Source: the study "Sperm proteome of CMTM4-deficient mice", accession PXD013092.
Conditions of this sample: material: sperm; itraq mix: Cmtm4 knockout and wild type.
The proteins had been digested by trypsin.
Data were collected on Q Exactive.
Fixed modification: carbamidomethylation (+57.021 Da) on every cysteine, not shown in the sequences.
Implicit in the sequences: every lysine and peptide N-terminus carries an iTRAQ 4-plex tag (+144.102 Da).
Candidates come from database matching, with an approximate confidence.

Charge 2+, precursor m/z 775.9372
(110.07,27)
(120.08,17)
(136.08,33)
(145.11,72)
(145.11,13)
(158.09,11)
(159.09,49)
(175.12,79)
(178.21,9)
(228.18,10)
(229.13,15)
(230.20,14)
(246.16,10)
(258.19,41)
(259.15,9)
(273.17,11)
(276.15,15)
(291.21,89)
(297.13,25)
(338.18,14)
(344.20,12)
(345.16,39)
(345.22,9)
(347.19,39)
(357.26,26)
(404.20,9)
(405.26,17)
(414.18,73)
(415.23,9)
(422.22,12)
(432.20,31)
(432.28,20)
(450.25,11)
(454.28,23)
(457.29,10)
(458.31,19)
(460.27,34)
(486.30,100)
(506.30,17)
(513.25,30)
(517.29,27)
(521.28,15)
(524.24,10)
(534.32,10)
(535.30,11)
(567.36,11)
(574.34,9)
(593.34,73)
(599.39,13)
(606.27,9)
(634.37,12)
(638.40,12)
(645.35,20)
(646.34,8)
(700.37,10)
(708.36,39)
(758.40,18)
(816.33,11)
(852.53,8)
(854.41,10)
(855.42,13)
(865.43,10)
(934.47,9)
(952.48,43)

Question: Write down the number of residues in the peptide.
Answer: Residue count: 11.

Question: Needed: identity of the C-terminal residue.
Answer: Lysine, K.

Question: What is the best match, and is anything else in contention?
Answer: IVEIPFN(+0.98)STNK - 99%

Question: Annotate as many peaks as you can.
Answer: 291.21 -> y1, 405.26 -> y2, 506.30 -> y3, 593.34 -> y4, 708.36 -> y5, 952.48 -> y7, 258.19 -> b1, 357.26 -> b2, 486.30 -> b3, 599.39 -> b4, 934.47 -> y7-H2O, 230.20 -> a1, 458.31 -> a3, 120.08 -> Imm-F, 145.11 -> cleaved tag